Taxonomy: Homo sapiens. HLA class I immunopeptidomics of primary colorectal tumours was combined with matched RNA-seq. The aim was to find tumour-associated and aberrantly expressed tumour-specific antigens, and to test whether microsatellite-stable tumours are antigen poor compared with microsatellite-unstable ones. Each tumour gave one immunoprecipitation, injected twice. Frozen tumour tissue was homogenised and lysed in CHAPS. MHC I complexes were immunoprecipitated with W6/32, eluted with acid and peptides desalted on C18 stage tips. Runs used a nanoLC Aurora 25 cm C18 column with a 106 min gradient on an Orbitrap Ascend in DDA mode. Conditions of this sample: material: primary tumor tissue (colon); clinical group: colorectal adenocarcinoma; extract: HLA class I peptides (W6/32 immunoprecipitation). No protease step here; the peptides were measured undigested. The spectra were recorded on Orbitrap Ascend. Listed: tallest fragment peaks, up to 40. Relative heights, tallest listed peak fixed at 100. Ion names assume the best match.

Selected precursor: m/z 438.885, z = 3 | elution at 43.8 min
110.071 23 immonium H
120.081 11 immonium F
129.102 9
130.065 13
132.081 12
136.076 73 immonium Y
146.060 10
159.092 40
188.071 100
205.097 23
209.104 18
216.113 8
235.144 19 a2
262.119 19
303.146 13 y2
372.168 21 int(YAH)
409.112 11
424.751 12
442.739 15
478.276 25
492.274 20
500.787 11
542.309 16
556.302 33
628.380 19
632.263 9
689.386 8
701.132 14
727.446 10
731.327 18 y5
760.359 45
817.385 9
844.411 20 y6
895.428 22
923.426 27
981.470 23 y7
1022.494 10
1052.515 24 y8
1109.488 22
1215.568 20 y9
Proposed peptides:
- VYAHIYHQHF (secure)
Molecular formula: C64H83N17O14
Monoisotopic mass: 1313.6305 Da
Explained intensity: 31%
Cleavages seen: 6 of 9
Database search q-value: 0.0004
Neutral mass: 1313.633 Da
Order not fixed by the main ion series: Y6-Q8, H9-F10